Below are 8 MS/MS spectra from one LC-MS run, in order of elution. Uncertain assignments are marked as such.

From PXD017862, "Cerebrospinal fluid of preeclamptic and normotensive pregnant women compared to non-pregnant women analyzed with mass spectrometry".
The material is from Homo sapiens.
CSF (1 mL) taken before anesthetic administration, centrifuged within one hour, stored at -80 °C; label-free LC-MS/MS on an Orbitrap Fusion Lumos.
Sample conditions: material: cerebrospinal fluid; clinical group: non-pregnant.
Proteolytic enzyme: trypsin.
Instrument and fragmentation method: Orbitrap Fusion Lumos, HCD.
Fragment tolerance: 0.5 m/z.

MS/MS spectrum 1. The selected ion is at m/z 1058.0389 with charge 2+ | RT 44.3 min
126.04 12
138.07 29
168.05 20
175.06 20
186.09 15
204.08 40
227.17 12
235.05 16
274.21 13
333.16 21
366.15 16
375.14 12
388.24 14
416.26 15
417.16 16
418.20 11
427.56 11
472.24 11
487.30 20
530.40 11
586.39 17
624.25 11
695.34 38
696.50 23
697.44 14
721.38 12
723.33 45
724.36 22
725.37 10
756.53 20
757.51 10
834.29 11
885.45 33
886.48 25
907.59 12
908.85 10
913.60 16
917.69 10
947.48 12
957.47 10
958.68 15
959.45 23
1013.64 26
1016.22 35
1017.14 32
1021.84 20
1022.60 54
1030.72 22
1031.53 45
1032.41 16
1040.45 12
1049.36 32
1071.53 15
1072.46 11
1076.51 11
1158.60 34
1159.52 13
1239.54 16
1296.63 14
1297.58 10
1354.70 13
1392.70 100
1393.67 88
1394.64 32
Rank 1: VVGGCVAHPHSWPWQVSLR
Est. probability: 99%
Theoretical neutral mass: 2114.0632 Da
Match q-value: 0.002
From protein: Plasminogen (PLG, P00747)
Taxon: Homo sapiens
Fragment ions:
  175.06 y1
  375.14 y3
  388.24 a5
  416.26 b5
  487.30 a6
  586.39 b7
  695.34 a8
  723.33 b8
  724.36 b8 iso1
  885.45 y7
  957.47 b10
  1049.36 p-H2O++
  1071.53 y8
  1072.46 y8 iso1
  1158.60 y9
  1159.52 y9 iso1
  1392.70 y11
  1393.67 y11 iso1

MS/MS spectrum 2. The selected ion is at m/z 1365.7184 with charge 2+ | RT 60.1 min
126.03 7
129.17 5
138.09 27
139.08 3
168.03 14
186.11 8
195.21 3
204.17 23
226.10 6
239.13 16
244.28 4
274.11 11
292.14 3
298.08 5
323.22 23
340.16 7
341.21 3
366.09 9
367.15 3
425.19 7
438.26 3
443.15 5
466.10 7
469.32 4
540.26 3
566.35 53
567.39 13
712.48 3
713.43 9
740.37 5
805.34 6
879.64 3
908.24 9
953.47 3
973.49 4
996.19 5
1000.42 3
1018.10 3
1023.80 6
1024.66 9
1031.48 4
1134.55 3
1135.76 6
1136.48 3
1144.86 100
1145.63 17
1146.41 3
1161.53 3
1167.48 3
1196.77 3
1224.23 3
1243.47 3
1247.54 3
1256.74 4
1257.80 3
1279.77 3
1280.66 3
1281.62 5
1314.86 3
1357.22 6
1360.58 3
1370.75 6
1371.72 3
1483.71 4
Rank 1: THTCPPCPAPELLGGPSVFLFPPKPK
Est. probability: 90%
Theoretical neutral mass: 2729.4073 Da
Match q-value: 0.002
Fragment ions:
  129.17 y1-H2O
  226.10 y2-H2O
  239.13 b2
  244.28 y2
  323.22 b3-NH3
  340.16 b3
  425.19 b4-H2O
  443.15 b4
  469.32 y4
  540.26 b5
  566.35 y5
  567.39 y5 iso1
  713.43 y6
  740.37 b7
  908.24 b9
  973.49 y8
  996.19 y19++
  1134.55 b11
  1144.86 y22++
  1247.54 b12
  1256.74 y11
  1257.80 y11 iso1
  1360.58 b13
  1370.75 y13
  1371.72 y13 iso1

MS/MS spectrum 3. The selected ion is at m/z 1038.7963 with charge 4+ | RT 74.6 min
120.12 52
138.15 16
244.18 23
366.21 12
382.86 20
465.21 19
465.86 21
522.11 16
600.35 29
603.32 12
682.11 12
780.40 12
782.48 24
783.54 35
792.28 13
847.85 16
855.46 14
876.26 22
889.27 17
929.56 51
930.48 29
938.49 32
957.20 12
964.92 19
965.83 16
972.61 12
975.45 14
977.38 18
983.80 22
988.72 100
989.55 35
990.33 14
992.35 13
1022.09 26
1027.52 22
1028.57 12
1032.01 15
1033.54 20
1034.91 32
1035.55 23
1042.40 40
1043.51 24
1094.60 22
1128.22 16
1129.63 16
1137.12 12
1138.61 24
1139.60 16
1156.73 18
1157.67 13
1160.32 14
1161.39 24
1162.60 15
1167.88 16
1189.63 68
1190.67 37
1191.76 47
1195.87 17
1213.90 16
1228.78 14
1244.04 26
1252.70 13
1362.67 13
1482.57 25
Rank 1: RTVAAPSVFIFPPSDEQLKSGTASVVCLLNNFYPREAK
Est. probability: 90%
Theoretical neutral mass: 4151.1514 Da
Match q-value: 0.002
From protein: Immunoglobulin kappa constant (IGKC, P01834)
Taxon: Homo sapiens
Fragment ions:
  120.12 imm(F)
  465.21 b9++
  522.11 b10++
  600.35 y5
  782.48 b8
  929.56 b9
  930.48 b9 iso1
  988.72 y27+++
  1033.54 b19-H2O++
  1042.40 b19++
  1138.61 y9
  1139.60 y9 iso1
  1189.63 b11
  1190.67 b11 iso1
  1191.76 b23-H2O++
  1244.04 b24++
  1482.57 y27++

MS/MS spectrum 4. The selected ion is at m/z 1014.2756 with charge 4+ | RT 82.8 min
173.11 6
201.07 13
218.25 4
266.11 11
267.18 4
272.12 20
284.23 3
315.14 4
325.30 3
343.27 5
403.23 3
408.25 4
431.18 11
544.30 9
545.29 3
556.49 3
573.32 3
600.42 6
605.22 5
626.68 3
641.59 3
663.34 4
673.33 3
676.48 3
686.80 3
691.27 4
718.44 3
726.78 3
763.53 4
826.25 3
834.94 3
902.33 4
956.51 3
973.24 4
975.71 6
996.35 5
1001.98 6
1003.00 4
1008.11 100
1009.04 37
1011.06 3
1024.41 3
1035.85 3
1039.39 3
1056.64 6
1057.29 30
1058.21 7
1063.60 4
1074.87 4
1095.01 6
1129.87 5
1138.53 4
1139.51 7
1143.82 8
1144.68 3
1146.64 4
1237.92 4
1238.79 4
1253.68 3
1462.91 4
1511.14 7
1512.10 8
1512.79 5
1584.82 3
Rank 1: TVAAPSVFIFPPSDEQLKSGTASVVC[Carbamidomethyl]LLNNFYPREAK at M+1
Est. probability: 50%
Next best: TVAAPSVFIFPPSDEQ[Deamidated]LKSGTASVVC[Carbamidomethyl]LLNNFYPREAK 25%; TVAAPSVFIFPPSDEQLKSGTASVVC[Carbamidomethyl]LLN[Deamidated]NFYPREAK 5%
Fragment ions for the first candidate:
  173.11 a2
  201.07 b2
  218.25 y2
  272.12 b3
  325.30 b4-H2O
  343.27 b4
  600.42 y5
  763.53 y6
  1008.11 b19++
  1024.41 y8
  1063.60 y19++
  1138.53 y9

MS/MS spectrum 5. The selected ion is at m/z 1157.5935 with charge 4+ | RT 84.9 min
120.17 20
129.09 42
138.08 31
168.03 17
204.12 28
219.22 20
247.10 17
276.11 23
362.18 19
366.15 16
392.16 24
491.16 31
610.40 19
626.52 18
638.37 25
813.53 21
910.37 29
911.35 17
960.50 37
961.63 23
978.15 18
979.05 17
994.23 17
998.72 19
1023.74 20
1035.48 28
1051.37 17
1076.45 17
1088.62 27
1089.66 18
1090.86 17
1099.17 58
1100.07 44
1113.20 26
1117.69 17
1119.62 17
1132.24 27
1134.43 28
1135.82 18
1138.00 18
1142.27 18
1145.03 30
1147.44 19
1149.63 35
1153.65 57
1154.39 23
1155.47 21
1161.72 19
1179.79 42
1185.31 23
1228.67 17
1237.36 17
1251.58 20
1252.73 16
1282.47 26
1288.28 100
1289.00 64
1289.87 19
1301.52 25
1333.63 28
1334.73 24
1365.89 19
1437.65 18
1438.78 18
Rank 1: VFDEFKPLVEEPQNLIKQN[Deamidated]C[Carbamidomethyl]ELFEQLGEYKFQNALLVR at M+1
Est. probability: 20%
Next best: VFDEFKPLVEEPQNLIKQN[Deamidated]C[Carbamidomethyl]ELFEQ[Deamidated]LGEYKFQNALLVR 10%; VFDEFKPLVEEPQNLIKQNC[Carbamidomethyl]ELFEQ[Deamidated]LGEYKFQ[Deamidated]NALLVR 5%
Fragment ions for the first candidate:
  120.17 imm(F)
  138.08 y2++
  247.10 b2
  362.18 b3
  491.16 b4
  626.52 y10++
  638.37 b5
  813.53 y7
  910.37 y22+++
  960.50 y8
  961.63 y8 iso1
  978.15 y16++
  1023.74 y25+++
  1088.62 y9
  1089.66 y9 iso1
  1251.58 y10
  1252.73 y10 iso1
  1333.63 b11
  1334.73 b11 iso1
  1437.65 y12
  1438.78 y12 iso1

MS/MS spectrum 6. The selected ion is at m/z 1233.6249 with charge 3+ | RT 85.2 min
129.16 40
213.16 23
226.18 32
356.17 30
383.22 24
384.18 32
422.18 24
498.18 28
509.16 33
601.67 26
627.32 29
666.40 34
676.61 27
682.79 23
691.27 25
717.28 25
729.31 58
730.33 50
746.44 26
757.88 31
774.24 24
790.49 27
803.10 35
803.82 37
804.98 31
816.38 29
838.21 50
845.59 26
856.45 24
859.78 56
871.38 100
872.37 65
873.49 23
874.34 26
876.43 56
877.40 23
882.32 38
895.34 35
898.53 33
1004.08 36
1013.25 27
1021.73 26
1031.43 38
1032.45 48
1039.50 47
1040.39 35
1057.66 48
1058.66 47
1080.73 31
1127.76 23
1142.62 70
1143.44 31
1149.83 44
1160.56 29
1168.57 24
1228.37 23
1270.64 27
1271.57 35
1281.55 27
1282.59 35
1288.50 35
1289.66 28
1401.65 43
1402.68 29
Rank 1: FKDLGEENFKALVLIAFAQYLQQ[Deamidated]C[Carbamidomethyl]PFEDHVK
Est. probability: 80%
Next best: FKDLGEENFKALVLIAFAQYLQ[Deamidated]QC[Carbamidomethyl]PFEDHVK 15%
From protein: Albumin (ALB, P02768)
Taxon: Homo sapiens
Fragment ions for the first candidate:
  129.16 y1-H2O
  383.22 y3
  498.18 y4
  627.32 y5
  746.44 b13++
  774.24 y6
  803.10 b14++
  859.78 b15++
  871.38 y7
  872.37 y7 iso1
  895.34 b16++
  1004.08 b18++ or y25+++
  1031.43 y8
  1149.83 b20++
  1160.56 y9
  1270.64 b22++ or y10-H2O
  1288.50 y10
  1289.66 y10 iso1
  1401.65 y11
  1402.68 y11 iso1

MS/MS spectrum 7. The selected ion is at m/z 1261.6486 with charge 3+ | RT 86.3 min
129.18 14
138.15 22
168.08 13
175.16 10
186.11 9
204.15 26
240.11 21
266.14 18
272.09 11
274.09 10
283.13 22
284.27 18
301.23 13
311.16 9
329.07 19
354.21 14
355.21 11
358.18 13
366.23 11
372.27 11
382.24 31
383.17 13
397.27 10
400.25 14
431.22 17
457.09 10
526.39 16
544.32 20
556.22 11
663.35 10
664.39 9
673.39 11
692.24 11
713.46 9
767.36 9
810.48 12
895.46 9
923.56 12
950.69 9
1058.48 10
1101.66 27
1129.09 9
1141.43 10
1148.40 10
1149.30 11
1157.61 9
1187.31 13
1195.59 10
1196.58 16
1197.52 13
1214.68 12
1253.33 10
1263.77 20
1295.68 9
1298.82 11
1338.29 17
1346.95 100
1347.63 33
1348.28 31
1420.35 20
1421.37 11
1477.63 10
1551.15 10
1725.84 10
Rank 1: GTVAAPSVFIFPPSDEQLKSGTASVVC[Carbamidomethyl]LLNNFYPR at M+1
Est. probability: 75%
Next best: GTVAAPSVFIFPPSDEQ[Deamidated]LKSGTASVVC[Carbamidomethyl]LLNNFYPR 10%
From protein: Immunoglobulin kappa light chain (P0DOX7)
Taxon: Homo sapiens
Fragment ions for the first candidate:
  175.16 y1
  240.11 b3-H2O
  272.09 y2
  301.23 a4
  311.16 b4-H2O
  329.07 b4
  372.27 a5
  382.24 b5-H2O
  400.25 b5
  556.22 a7
  810.48 y6
  923.56 y7
  1148.40 y20++
  1196.58 y9
  1197.52 y9 iso1
  1295.68 y10
  1346.95 y24++
  1420.35 y25++
  1725.84 b17-H2O

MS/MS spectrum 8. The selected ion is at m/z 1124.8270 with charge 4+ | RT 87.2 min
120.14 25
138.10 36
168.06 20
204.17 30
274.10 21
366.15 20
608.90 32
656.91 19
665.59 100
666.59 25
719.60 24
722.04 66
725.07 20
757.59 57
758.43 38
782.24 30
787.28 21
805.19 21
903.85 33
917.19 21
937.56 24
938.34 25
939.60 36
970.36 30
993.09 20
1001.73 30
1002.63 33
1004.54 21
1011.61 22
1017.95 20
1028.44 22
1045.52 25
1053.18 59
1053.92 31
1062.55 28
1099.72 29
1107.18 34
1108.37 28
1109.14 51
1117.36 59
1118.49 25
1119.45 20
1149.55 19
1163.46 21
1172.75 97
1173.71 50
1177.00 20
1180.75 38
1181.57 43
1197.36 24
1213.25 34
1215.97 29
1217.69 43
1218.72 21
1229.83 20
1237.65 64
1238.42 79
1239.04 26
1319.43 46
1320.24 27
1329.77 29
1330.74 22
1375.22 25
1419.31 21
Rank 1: DLGEENFKALVLIAFAQYLQQCPFEDHVKLVNEVTEFAK
Est. probability: 90%
Theoretical neutral mass: 4495.2774 Da
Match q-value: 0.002
From protein: Albumin (ALB, P02768)
Taxon: Homo sapiens
Fragment ions:
  120.14 imm(F)
  608.90 b11++
  665.59 b12++
  722.04 b13++
  757.59 b14++ or y13++
  787.28 b7-H2O
  805.19 b7
  937.56 y8
  1001.73 y17++
  1004.54 b9
  1053.18 y18++
  1117.36 y19++ or b10
  1149.55 y10
  1181.57 y20++
  1237.65 y21++
  1239.04 b22-H2O++
  1319.43 y22++
  1329.77 b12
  1330.74 b12 iso1